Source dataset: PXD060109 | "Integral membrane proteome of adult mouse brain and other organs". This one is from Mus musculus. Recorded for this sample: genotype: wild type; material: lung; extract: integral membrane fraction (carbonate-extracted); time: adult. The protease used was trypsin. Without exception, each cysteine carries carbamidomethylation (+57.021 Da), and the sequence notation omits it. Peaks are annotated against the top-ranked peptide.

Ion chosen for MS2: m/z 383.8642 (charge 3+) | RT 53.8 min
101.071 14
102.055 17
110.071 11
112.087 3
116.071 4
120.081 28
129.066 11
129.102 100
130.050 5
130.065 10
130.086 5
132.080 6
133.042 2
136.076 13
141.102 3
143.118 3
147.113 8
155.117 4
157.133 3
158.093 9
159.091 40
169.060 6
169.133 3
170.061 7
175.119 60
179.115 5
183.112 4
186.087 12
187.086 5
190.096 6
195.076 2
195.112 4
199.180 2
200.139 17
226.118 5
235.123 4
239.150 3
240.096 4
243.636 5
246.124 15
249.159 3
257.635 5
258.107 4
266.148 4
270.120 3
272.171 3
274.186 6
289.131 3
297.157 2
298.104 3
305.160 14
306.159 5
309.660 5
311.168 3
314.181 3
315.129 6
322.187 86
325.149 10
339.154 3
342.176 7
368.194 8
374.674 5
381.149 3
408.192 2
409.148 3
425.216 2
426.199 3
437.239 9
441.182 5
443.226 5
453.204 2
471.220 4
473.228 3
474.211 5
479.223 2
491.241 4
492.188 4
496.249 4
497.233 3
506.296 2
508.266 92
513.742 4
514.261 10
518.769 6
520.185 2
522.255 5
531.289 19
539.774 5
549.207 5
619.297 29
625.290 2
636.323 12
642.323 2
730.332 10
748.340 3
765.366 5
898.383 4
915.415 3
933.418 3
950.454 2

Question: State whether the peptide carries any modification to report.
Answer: No, there is none to report.

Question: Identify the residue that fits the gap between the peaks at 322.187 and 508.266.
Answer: The gap amounts to 186.079; the matching residue is tryptophan (W) at residue mass 186.079.

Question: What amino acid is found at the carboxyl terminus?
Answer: Arginine [R].

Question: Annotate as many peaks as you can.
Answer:
- 175.119: y1
- 322.187: y2
- 508.266: y3
- 636.323: y4
- 765.366: y5
- 950.454: y7
- 539.774: y8^2+
- 200.139: b2
- 514.261: b5
- 257.635: b5^2+
- 642.323: b6
- 158.093: y1-NH3
- 305.160: y2-NH3
- 491.241: y3-NH3
- 246.124: y3-NH3^2+
- 619.297: y4-NH3
- 748.340: y5-NH3
- 374.674: y5-NH3^2+
- 933.418: y7-NH3
- 183.112: b2-NH3
- 239.150: b3-H2O
- 120.081: b3-H2O^2+
- 368.194: b4-NH3
- 496.249: b5-H2O
- 497.233: b5-NH3
- 625.290: b6-NH3
- 186.087: internal GQ
- 240.096: internal QE-H2O
- 258.107: internal QE
- 314.181: internal KGQ
- 315.129: internal GQE
- 443.226: internal KGQE
- 101.071: imm Q
- 102.055: imm E
- 112.087: imm R-NH3
- 159.091: imm W

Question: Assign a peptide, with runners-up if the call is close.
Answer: AKGQEQWFR
Chance of being right: 99%

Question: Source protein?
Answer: H-2 class I histocompatibility antigen, D-B alpha chain (H2-D1, P01899), residues 91 to 99 (shared; other genes: 3).

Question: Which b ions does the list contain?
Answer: b2, b5 and b6.

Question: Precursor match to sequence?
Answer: Theoretical m/z 383.8648; mass error -1.7 ppm.

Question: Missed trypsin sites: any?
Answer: The chain stayed uncut after K2, which makes 1.